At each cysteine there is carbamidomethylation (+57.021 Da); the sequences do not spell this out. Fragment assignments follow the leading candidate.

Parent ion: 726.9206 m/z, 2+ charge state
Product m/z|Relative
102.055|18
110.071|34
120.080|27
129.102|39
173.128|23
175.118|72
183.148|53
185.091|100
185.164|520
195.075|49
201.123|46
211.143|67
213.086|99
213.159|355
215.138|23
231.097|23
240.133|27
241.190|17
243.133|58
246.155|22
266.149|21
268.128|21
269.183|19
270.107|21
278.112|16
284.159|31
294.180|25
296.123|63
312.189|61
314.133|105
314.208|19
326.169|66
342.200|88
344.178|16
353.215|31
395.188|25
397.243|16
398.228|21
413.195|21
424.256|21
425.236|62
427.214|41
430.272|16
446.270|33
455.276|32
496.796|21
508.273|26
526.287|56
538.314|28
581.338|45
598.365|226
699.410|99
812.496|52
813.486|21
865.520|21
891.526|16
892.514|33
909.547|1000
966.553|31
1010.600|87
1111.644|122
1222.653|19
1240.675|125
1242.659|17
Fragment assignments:
  175.118 y1 +R
  246.155 y2 +A
  430.272 y4 +AL
  598.365 y6 +PA
  699.410 y7 +T
  812.496 y8 +L
  909.547 y9 +P
  455.276 y9²⁺
  1010.600 y10 +T
  1111.644 y11 +T
  1240.675 y12 +E
  213.159 b2 +VI
  342.200 b3 +E
  581.338 y6-NH3
  891.526 y9-H2O
  892.514 y9-NH3
  446.270 y9-H2O²⁺
  496.796 y10-H2O²⁺
  425.236 b4-H2O
  526.287 b5-H2O
  185.164 a2
  314.208 a3
  183.148 int PL-CO
  211.143 int PL
  213.086 int ET-H2O
  215.138 int LT
  231.097 int ET
  240.133 int PAA
  243.133 int IE
  294.180 int TPL-H2O
  312.189 int TPL
  326.169 int IET-H2O
  344.178 int IET
  353.215 int PAAL
  424.256 int PAALA
  102.055 Imm-E
Sequences that fit:
* VIETTPLTPAALAR, firm
Modified residues: none
Mass error: -5.6 ppm
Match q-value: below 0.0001
Source protein: Uncharacterized protein (NITMOv2_2378, A0A0K2GCW5)
Neutral mass: 1451.827 Da
Order not fixed by the main ion series: V1-I2, P9-A10, A11-L12

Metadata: Sample: Nitrospira moscoviensis. The sample: run type: fraction series; strain: M-1; genome: NZ_CP011801.1; material: cells; medium: NOB mineral salts medium with nitrite; setting: membrane bioreactor, steady state; extract: soluble protein fraction, high pH reversed-phase fractionated; fraction: high pH fraction 6. The protease used was trypsin. Mass spectrometer used: Q Exactive.